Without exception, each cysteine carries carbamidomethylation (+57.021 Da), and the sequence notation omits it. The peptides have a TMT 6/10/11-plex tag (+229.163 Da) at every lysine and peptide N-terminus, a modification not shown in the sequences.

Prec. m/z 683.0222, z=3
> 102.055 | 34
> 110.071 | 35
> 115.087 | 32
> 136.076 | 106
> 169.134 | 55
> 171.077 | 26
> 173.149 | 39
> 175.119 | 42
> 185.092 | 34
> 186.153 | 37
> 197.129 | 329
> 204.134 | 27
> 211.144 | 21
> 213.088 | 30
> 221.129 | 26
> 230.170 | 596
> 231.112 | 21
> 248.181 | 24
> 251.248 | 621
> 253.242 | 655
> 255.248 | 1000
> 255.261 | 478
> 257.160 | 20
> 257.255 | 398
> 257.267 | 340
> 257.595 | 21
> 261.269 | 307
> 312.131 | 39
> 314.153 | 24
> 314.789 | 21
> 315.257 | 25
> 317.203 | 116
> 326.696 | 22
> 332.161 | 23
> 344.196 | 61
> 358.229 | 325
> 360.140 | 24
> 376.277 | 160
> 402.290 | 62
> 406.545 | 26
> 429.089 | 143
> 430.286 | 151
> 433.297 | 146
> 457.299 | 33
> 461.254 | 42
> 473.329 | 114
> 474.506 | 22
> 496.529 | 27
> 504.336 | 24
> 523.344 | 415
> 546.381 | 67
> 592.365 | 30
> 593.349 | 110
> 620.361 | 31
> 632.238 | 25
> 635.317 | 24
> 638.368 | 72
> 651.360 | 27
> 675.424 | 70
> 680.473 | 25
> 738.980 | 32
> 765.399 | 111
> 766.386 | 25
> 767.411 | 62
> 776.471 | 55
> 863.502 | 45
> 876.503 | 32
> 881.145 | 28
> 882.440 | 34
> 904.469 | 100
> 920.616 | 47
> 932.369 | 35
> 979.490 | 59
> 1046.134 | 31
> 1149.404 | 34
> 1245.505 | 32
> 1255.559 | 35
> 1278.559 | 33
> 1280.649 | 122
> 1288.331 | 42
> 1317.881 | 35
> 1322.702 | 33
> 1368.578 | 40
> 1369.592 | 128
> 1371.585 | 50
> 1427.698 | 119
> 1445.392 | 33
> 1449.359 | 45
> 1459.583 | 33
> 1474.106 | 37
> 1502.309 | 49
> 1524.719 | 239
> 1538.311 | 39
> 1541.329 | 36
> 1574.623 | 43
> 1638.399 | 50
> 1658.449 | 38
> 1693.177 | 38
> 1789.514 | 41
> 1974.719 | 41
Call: SIYGDRFPDEN[Deamidated]FK, probability 99%
Modified residues: deamidation on N11; Theoretical neutral mass: 2046.0464 Da; Error: -0.8 ppm; Explained intensity: 26%; Cleavages seen: 11 of 12; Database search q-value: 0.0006; From protein: Peptidyl-prolyl cis-trans isomerase (A0A3Q2C785); Protein positions: 117-129; Neutral mass: 2046.045 Da
Peak assignments:
ion	m/z
E immonium	102.06
Y immonium	136.08
intact tag	230.17
b1	317.20
y1	376.28
a2	402.29
b2	430.29
b6++	461.25
y2	523.34
b3	593.35
y3-H2O	620.36
y3	638.37
b5	765.40
y4	767.41
y5	882.44
b6-NH3	904.47
y6	979.49
b9	1280.65
b11	1524.72

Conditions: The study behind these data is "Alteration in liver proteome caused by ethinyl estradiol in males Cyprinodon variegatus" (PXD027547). Origin (species): Cyprinodon variegatus. Digested with trypsin. Spectra from LTQ Orbitrap Elite.